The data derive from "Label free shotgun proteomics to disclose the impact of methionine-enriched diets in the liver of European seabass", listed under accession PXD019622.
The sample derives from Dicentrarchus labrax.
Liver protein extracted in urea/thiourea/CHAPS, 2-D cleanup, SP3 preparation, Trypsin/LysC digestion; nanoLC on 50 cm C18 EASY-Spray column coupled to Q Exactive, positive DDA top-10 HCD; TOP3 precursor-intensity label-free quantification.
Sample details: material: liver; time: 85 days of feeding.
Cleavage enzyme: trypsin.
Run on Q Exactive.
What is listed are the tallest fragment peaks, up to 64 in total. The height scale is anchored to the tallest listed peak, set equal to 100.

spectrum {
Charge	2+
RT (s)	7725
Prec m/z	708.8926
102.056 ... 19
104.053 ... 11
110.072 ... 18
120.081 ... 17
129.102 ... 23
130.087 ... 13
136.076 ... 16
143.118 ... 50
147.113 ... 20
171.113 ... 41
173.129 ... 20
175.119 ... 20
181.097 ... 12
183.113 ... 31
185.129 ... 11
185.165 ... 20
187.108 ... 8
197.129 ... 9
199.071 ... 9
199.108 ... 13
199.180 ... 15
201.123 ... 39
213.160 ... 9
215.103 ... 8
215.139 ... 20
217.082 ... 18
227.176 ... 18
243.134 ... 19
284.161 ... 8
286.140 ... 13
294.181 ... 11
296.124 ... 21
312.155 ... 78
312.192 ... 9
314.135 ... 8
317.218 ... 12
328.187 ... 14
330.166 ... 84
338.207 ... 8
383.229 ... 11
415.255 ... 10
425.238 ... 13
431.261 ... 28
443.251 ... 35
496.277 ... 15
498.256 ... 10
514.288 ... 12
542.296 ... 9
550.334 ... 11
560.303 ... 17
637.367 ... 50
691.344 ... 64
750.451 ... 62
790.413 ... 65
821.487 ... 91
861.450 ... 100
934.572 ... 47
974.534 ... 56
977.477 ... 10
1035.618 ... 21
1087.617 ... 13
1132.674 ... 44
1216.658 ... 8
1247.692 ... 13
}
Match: ISELLAVMENGLK (0.99)
PTMs: none | Chemical formula: C62H109N15O20S | Calculated monoisotopic mass: 1415.7694 Da | Precursor mass error: +0.9 ppm | Backbone bonds with an ion: 10 of 12 | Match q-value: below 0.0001 | Protein: Glutathione S-transferase LANCL1 (lancl1, A0A8P4FVB0) | Species: Dicentrarchus labrax
Fragment ions: 102.056 -> immonium E, 104.053 -> immonium M, 129.102 -> y1-H2O, 130.087 -> y1-NH3, 143.118 -> int(AV-CO), 147.113 -> y1, 171.113 -> int(AV), 173.129 -> a2, 183.113 -> b2-H2O, 185.129 -> int(LA), 199.071 -> int(SE-H2O), 199.180 -> int(LL-CO), 201.123 -> b2, 215.139 -> int(EL-CO), 217.082 -> int(SE), 227.176 -> int(LL), 243.134 -> int(EL), 312.155 -> b3-H2O, 317.218 -> y3, 330.166 -> b3, 415.255 -> a4, 425.238 -> b4-H2O, 431.261 -> y4, 443.251 -> b4, 542.296 -> y5-H2O, 560.303 -> y5, 691.344 -> y6, 790.413 -> y7, 861.450 -> y8, 974.534 -> y9, 1087.617 -> y10, 1216.658 -> y11